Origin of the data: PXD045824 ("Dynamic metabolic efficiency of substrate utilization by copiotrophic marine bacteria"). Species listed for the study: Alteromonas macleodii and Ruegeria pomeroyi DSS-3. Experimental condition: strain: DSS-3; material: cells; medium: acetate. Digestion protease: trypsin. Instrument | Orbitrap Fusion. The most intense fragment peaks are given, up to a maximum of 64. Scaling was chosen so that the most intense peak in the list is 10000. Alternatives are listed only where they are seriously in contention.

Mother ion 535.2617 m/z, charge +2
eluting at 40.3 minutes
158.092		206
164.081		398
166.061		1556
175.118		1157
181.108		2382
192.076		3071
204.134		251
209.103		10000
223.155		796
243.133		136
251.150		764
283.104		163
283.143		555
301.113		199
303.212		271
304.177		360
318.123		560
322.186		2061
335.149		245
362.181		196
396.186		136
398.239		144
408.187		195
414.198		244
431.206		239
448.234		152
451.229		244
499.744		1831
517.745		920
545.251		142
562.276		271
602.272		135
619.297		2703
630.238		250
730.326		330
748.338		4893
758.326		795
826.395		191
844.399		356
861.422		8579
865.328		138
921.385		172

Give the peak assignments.
y_1 (175.12), y_2 (335.15), y_3 (448.23), y_4 (562.28), y_5 (619.30), y_6 (748.34), y_7 (861.42), y_8 2+ (499.74), b_2 (209.10), b_3 (322.19), b_4 (451.23), y_1-NH3 (158.09), y_2-NH3 (318.12), y_3-NH3 (431.21), y_4-NH3 (545.25), y_5-NH3 (602.27), y_6-H2O (730.33), y_7-NH3 (844.40), b_3-H2O (304.18), a_2 (181.11), HL-CO internal (223.16), LE internal (243.13), HL internal (251.15), EGN-H2O internal (283.10), EGN internal (301.11), LEGN internal (414.20)

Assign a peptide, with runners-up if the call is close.
AHLEGNLC(+57.02)R - 99%